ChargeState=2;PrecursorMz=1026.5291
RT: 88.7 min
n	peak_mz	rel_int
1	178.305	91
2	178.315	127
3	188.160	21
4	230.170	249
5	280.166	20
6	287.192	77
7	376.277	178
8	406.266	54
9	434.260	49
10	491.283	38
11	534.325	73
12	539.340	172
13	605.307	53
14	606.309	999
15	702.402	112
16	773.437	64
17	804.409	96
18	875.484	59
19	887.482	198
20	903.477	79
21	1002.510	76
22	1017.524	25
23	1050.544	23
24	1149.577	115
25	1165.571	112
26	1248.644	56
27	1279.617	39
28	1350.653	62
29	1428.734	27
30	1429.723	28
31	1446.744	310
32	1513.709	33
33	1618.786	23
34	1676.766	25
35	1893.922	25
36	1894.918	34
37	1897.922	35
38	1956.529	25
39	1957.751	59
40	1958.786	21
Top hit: [TMT6plex]-GFGDPTVFDNAYYK[TMT6plex]
Est. probability: 0.99
Competing matches: -
Mods: a TMT 6/10/11-plex tag on the N-terminus and a TMT 6/10/11-plex tag on K14; Theoretical neutral mass: 2051.0406 Da; Share of listed intensity explained: 85%; Backbone bonds with an ion: 12 of 13; Stretches of unproven order: P5-T6
Fragment ions: b4 at 606.309 | y10 at 1446.744 | whole tag at 230.170 | y5 at 887.482 | y1 at 376.277 | y2 at 539.340 | y7 at 1149.577 | b9 at 1165.571 | y3 at 702.402 | b6 at 804.409 | b7 at 903.477 | b1 at 287.192 | y6 at 1002.510 | y4 at 773.437 | b11 at 1350.653 | a7 at 875.484 | y8 at 1248.644 | a2 at 406.266 | b2 at 434.260 | b10 at 1279.617 | b3 at 491.283 | b12 at 1513.709 | y10-NH3 at 1429.723 | y10-H2O at 1428.734 | p-H2O++ at 1017.524 | b13 at 1676.766 | y12 at 1618.786 | b8 at 1050.544

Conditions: Sampled organism(s): Arabidopsis thaliana. Experimental condition: strain: Col-4; material: seedlings; genotype: wild type; medium: half-strength Murashige and Skoog, 1% sucrose, agar; fraction: 5. The enzyme used for digestion was trypsin. MS instrument: Orbitrap Fusion Lumos | fragmentation: HCD.